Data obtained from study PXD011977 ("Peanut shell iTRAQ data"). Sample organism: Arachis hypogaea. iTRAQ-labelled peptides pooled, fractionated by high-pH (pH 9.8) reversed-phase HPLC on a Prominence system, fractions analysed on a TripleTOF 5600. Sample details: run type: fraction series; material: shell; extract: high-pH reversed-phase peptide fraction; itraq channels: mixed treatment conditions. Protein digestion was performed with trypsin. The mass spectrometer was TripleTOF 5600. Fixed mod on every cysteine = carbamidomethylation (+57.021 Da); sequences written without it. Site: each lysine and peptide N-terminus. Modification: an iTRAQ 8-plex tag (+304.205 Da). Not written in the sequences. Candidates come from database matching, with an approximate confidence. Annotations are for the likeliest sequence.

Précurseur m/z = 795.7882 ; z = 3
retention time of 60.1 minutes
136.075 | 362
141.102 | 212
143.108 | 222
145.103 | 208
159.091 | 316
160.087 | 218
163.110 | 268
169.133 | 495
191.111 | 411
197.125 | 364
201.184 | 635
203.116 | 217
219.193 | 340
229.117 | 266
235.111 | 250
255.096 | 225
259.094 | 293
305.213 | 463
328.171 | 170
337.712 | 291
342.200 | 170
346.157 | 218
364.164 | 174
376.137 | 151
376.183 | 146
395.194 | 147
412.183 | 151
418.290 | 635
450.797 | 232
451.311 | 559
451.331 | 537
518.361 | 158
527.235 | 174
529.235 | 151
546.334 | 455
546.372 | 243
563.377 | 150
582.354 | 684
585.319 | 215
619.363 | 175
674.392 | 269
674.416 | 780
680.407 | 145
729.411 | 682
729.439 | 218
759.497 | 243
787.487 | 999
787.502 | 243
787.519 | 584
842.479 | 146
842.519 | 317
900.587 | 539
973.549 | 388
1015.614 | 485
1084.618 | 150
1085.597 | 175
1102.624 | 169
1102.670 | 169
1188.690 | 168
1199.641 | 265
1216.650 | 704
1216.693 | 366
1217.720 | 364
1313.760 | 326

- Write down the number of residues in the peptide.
  Residue count: 15.

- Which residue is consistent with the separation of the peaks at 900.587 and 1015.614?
  Spacing 115.027 -> aspartate (D), residue mass 115.027.

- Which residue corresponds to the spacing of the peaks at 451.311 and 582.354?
  The step is 131.043; methionine (M) has residue mass 131.040 and matches it.

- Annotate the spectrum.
  674.42 -> b3 | 582.35 -> y2 | 418.29 -> b1 | 451.31 -> y1 | 900.59 -> b5 | 1015.61 -> b6 | 305.21 -> intact tag | 973.55 -> y5 | 1216.69 -> b8 | 1313.76 -> b9 | 842.52 -> y4 | 1199.64 -> b8-NH3 | 787.50 -> b4 | 729.44 -> y3 | 1085.60 -> b7-NH3 | 328.17 -> int PVM | 1102.62 -> b7 | 1188.69 -> a8 | 518.36 -> a2 | 1084.62 -> b7-H2O

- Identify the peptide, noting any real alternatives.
  #1 LQQLIDSNPVMLFMK [very strong]

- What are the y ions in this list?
  y1, y2, y3, y4 and y5.

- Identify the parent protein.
  Thioredoxin domain-containing protein (Ahy_B03g063225, A0A444ZWJ4), residues 161 to 175 (not unique: other genes encoding it, 1).